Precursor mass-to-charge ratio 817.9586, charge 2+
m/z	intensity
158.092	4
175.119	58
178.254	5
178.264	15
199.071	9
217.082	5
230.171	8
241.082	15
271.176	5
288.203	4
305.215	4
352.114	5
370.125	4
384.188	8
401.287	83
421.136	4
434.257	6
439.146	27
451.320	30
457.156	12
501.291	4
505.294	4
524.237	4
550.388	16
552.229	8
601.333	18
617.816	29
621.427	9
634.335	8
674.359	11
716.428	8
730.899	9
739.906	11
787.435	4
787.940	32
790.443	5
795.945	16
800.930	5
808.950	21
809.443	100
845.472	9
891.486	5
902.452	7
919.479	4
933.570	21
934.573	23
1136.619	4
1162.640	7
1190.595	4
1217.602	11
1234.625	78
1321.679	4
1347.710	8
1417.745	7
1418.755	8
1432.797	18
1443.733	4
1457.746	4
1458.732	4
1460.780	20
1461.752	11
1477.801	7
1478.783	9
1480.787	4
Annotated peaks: 175.119 is y1 +R; 288.203 is y2 +L; 401.287 is y3 +L; 716.428 is y6 +VTD; 845.472 is y7 +E; 501.291 is y8(2+) +R; 601.333 is y10(2+) +AE; 434.257 is b1 +(tmtpro)-E; 505.294 is b2 +A; 634.335 is b3 +E; 790.443 is b4 +R; 919.479 is b5 +E; 1234.625 is b8 +VTD; 617.816 is b8(2+); 1347.710 is b9 +L; 674.359 is b9(2+); 1460.780 is b10 +L; 730.899 is b10(2+); 158.092 is y1-17; 271.176 is y2-17; 902.452 is b5-17; 1217.602 is b8-17; 891.486 is a5; 1432.797 is a10; 808.950 is precursor-18(2+); 809.443 is precursor-17(2+); 199.071 is internal TD-18; 217.082 is internal TD; 305.215 is tag ion
Top hit: (tmtpro)-EAEREVTDLLR (confidence 99%)
Modified residues: a TMTpro tag on the N-terminus
Formula: C63[13C]7H120N18[15N]2O24
Precursor mass error: +4.1 ppm
Intensity explained: 61%
Bond coverage: 8 of 10
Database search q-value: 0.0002
Source protein: Laminin subunit gamma-1 (Lamc1, P02468)
Position in protein: 1075-1085
Measured neutral mass: 1633.903 Da

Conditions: Source species: Mus musculus. Conditions of this sample: material: heart. Proteins were cut into peptides with trypsin. Which instrument and fragmentation? Orbitrap Fusion Lumos and HCD.